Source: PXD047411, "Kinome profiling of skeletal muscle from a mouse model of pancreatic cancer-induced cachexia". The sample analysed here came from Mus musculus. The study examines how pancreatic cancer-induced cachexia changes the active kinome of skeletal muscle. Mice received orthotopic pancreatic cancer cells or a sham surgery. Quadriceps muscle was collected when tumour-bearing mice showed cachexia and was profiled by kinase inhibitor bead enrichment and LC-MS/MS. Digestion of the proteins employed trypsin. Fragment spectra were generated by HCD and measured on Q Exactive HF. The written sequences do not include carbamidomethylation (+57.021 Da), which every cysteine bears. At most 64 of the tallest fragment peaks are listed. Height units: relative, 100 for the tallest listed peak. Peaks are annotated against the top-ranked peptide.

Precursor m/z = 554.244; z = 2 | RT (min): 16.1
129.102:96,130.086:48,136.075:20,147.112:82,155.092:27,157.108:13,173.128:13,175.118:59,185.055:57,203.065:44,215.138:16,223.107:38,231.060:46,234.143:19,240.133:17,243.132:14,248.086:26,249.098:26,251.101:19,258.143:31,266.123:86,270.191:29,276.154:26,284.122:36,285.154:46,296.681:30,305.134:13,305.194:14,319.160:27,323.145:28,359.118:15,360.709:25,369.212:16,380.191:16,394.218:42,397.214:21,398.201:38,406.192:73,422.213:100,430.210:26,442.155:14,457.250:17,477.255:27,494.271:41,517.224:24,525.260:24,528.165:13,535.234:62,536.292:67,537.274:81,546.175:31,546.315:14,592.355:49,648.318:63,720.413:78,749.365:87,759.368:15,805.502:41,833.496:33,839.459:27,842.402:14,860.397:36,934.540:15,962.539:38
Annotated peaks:
* 147.11 = y1 +K
* 319.16 = y3 +GD
* 406.19 = y4 +S
* 535.23 = y5 +E
* 648.32 = y6 +L
* 749.37 = y7 +T
* 231.06 = b2 +DD
* 359.12 = b3 +Q
* 129.10 = y1-H2O
* 130.09 = y1-NH3
* 517.22 = y5-H2O
* 860.40 = y8-NH3
* 430.21 = y8-H2O++
* 442.16 = b4-H2O
* 203.07 = a2
Best hit: DDQTLESGDK
Assignment confidence: 99%
Modifications: none | Elemental formula: C43H70N12O22 | Theoretical neutral mass: 1106.4728 Da | Share of listed intensity explained: 32% | Cleavages seen: 7 of 9 | Protein: Titin (Ttn, A2ASS6) | Measured neutral mass: 1106.473 Da
Apparently also in the isolation window: RLPPQQIEK (2+), giving b2 270.19, y2 276.15, b5 592.36, b6 720.41, b7 833.50, y7 839.46, b8 962.54